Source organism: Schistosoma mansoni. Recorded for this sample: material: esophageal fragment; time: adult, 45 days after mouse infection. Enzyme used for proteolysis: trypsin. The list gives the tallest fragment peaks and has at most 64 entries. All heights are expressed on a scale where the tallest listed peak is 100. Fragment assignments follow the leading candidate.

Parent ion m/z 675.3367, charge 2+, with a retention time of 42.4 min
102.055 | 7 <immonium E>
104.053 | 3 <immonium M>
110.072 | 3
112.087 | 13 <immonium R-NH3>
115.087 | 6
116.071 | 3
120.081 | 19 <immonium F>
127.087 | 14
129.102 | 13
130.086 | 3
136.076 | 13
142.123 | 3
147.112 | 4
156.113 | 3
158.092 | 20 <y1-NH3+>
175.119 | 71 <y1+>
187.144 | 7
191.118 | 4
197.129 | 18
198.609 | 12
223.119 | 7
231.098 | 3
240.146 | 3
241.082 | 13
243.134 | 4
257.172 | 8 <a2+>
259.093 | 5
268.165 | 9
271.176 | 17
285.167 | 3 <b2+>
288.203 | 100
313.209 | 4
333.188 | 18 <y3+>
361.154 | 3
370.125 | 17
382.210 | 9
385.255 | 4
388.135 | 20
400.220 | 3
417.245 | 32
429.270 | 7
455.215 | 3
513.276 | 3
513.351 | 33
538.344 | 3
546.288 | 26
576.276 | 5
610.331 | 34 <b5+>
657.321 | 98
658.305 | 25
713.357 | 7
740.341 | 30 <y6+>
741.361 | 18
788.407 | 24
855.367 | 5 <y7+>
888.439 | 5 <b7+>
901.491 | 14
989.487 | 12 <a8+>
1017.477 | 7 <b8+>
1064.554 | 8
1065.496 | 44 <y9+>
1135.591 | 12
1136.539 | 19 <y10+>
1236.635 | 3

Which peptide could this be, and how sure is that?
- [Carbamidomethyl]-RAPIDMFEGTR, probable

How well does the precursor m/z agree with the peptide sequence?
The expected m/z is 675.3352, making the error +2.3 ppm.

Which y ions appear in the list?
y1, y3, y6, y7, y9 and y10.